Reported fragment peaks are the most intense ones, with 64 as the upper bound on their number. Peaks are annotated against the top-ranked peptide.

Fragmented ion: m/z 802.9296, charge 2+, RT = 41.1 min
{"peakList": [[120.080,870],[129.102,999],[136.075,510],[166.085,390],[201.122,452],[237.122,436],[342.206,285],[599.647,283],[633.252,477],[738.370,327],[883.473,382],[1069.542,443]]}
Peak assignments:
ion	m/z
y1	166.085
y2	237.122
b3	342.206
b9	883.473
b11	1069.542
internal-VT	201.122
F immonium	120.080
Peptide: IIDAQVSGVGEVTVAF
Probability correct: 90%
PTMs: none
Elemental formula: C72H117N17O24
Calculated monoisotopic mass: 1603.8457 Da
Precursor mass error: -0.7 ppm
Share of listed intensity explained: 56%
Backbone bonds with an ion: 5 of 15
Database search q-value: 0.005
Protein: Flagella basal body P-ring formation protein FlgA (VC_2203, Q9KQ04)
Precursor neutral mass: 1603.845 Da

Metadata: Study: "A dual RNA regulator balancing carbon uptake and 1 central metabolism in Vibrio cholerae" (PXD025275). Sample from Vibrio cholerae O1 biovar El Tor str. N16961. Conditions of this sample: material: cell lysate immunoprecipitate; genotype: wild type with empty vector control; treatment: anti-FLAG pull-down; medium: LB; time: mid-log phase. Digestion of the proteins employed trypsin. Fragmentation was carried out by HCD, with Q Exactive Plus as the instrument.